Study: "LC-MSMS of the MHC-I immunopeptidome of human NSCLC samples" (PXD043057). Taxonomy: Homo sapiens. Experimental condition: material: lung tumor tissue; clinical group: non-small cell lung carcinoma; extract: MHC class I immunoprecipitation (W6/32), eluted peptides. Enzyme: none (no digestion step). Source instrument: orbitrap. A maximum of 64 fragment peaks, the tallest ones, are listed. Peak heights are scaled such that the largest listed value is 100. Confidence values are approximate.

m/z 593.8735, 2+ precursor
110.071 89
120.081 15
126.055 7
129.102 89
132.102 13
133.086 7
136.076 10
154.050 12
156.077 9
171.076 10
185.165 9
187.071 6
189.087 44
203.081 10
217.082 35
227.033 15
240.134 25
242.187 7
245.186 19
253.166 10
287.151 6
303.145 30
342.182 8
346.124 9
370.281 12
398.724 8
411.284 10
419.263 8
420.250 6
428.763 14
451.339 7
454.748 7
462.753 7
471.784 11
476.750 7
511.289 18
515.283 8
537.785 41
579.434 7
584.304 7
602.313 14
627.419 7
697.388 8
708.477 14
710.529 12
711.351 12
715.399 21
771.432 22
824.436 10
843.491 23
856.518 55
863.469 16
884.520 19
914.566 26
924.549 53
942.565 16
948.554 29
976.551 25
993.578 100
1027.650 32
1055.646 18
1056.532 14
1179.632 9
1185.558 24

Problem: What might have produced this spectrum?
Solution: SEEKKIKVIL - secure

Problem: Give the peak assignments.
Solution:
132.102: y1
245.186: y2
217.082: b2
346.124: b3
602.313: b5
715.399: b6
843.491: b7
942.565: b8
471.784: b8^2+
1055.646: b9
584.304: b5-H2O
697.388: b6-H2O
924.549: b8-H2O
189.087: a2
914.566: a8
1027.650: a9
370.281: int. KKI
515.283: int. EEKK

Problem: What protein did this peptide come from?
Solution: Tyrosine-protein kinase JAK1 (JAK1, P23458), residues 612 to 621.

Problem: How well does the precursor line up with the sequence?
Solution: The calculated m/z is 593.8739, so the error is -0.7 ppm.